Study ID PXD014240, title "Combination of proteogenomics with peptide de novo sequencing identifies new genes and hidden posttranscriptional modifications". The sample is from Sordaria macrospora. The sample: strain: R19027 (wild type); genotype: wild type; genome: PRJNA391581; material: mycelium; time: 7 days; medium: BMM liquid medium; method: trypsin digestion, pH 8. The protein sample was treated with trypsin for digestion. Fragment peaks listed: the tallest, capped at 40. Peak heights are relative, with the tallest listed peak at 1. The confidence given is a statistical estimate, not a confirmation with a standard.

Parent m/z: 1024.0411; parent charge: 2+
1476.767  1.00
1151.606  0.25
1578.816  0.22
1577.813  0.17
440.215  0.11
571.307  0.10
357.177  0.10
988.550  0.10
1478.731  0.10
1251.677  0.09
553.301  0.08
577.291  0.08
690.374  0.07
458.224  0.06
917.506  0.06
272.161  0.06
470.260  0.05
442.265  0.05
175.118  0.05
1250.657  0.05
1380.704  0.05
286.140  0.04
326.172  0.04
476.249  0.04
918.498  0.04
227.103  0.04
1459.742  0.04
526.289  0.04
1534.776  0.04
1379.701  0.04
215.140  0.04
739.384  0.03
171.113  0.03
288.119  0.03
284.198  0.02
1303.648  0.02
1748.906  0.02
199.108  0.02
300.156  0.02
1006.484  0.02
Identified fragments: 175.118 y1, 476.249 y4, 577.291 y5, 690.374 y6, 917.506 y8, 988.550 y9, 1151.606 y10, 1250.657 y11, 1379.701 y12, 1476.767 y13, 1577.813 y14, 300.156 b3, 357.177 b4, 470.260 b5, 571.307 b6, 1459.742 y13-NH3, 553.301 b6-H2O, 272.161 a3, 442.265 a5, 171.113 internal LG, 199.108 internal TP, 215.140 internal LT, 227.103 internal PE, 284.198 internal LGL, 286.140 internal DLG, 326.172 internal PEV, 1380.704 y12 13C, 1578.816 y14 13C
First choice: ADLGLTPEVYANLLTSVDR (confidence 0.99)
PTMs: none
Chemical formula: C90H147N23O31
Calculated monoisotopic mass: 2046.0633 Da
Error: +2.1 ppm
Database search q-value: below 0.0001
Protein match: Carrier domain-containing protein (SMACR_07671, A0A8S9A141)
Measured neutral mass: 2046.068 Da
Order taken from the database: A1-L3, N12-L13, S16-D18